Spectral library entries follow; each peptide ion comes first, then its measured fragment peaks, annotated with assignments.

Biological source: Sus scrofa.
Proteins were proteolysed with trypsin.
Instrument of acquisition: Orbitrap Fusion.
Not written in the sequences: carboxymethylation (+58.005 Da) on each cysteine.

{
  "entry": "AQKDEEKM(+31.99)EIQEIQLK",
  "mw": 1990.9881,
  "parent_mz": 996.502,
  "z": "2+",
  "mz": [175.1205, 183.0781, 193.0988, 200.1051, 242.1530, 260.2002, 272.1751, 343.2133, 370.2505, 371.2349, 388.2610, 442.2829, 443.2318, 501.3481, 572.2787, 600.2792, 629.2815, 630.3912, 673.3216, 701.3229, 737.3499, 746.3466, 758.4551, 791.3552, 801.3801, 802.8847, 811.4094, 829.4141, 833.4150, 858.4203, 866.9240, 871.5358, 896.9673, 900.9484, 923.4539, 938.4568, 952.4174, 974.4431, 979.0107, 979.4918, 987.5059, 992.4590, 1000.5834, 1087.4979, 1121.5004, 1163.6063, 1199.5459, 1206.5658, 1208.0192, 1208.5365, 1217.5687, 1234.5793, 1257.5624, 1291.7083, 1362.6343, 1420.7572, 1421.7577, 1491.6941, 1533.7456, 1549.7983, 1550.8082, 1604.7638, 1664.8243, 1732.8452],
  "intensity": [20, 20, 22, 51, 33, 47, 26, 29, 48, 44, 85, 21, 39, 82, 33, 45, 55, 34, 17, 57, 19, 51, 46, 24, 18, 44, 25, 25, 20, 17, 61, 33, 100, 17, 51, 17, 40, 21, 20, 36, 67, 25, 25, 17, 47, 65, 40, 16, 20, 23, 20, 82, 43, 65, 36, 35, 36, 56, 22, 34, 39, 67, 59, 32],
  "assignment": ["", "b2-NH3", "", "b2", "int. IQ", "y2", "", "", "y3-H2O", "y3-NH3", "y3", "", "b4", "y4", "b5", "", "", "y5", "a6", "b6", "b12-H2O++", "b12++", "y6", "", "", "b13++", "b7-H2O", "b7", "", "", "b14++", "y7", "y14++", "", "b15++", "", "", "b8-H2O", "", "", "parent-H2O++", "b8", "y8", "", "b9", "y9", "", "", "", "", "b10-NH3", "b10", "", "y10", "b11", "y11", "y11 isotope", "b12", "", "y12", "y12 isotope", "b13", "y13", "b14"]
}
Certainty: 90%

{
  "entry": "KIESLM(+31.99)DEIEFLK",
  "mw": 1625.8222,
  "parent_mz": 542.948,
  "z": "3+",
  "mz": [136.0418, 147.1120, 173.1276, 173.4982, 173.5070, 197.1639, 201.1226, 213.1228, 215.1377, 217.0809, 229.1413, 233.0585, 233.1643, 242.1855, 243.1332, 245.0761, 249.1241, 251.0689, 260.1963, 277.1186, 279.0638, 312.1549, 325.1994, 330.1653, 353.2180, 358.1595, 364.1538, 367.6908, 371.2285, 390.2019, 392.1475, 407.2650, 408.1071, 440.2502, 458.2613, 475.1855, 479.1813, 487.2041, 493.1956, 518.2977, 521.1897, 525.3398, 536.3083, 553.3347, 571.3455, 608.2247, 634.2727, 649.3922, 706.3807, 716.3643, 734.3759, 760.4243, 778.4355, 849.4026, 857.4458, 875.4516, 893.4622, 950.4493, 960.4343, 978.4450, 1038.4805, 1056.4915, 1091.5300, 1220.5686],
  "intensity": [14, 24, 13, 10, 4, 8, 5, 7, 4, 8, 7, 4, 4, 9, 12, 19, 4, 6, 24, 13, 19, 6, 4, 5, 6, 4, 7, 6, 25, 15, 5, 40, 13, 14, 25, 6, 8, 7, 6, 22, 4, 5, 89, 21, 86, 8, 6, 100, 4, 4, 25, 14, 29, 55, 4, 8, 81, 6, 6, 53, 7, 30, 5, 6],
  "assignment": ["", "y1", "int. SL-CO", "", "", "", "int. SL", "", "int. IE-CO", "int. ES", "", "", "", "b2", "int. IE", "int. DE", "int. EF-CO", "int. M(+31.99)D-CO", "y2", "int. EF", "int. M(+31.99)D", "int. IES-H2O", "y5++", "int. IES", "b3-H2O", "int. DEI", "int. SLM(+31.99)", "b6++", "b3", "int. IEF", "int. LM(+31.99)D", "y3", "int. M(+31.99)DE", "b4-H2O", "b4", "", "int. SLM(+31.99)D", "int. DEIE", "int. ESLM(+31.99)", "y4-H2O", "int. LM(+31.99)DE", "", "y4", "b5-H2O", "b5", "", "", "y5", "a6", "b6-H2O", "b6", "y6-H2O", "y6", "b7", "", "y7-H2O", "y7", "a8", "b8-H2O", "b8", "y8-H2O", "y8", "b9", "b10"]
}
Certainty: 90%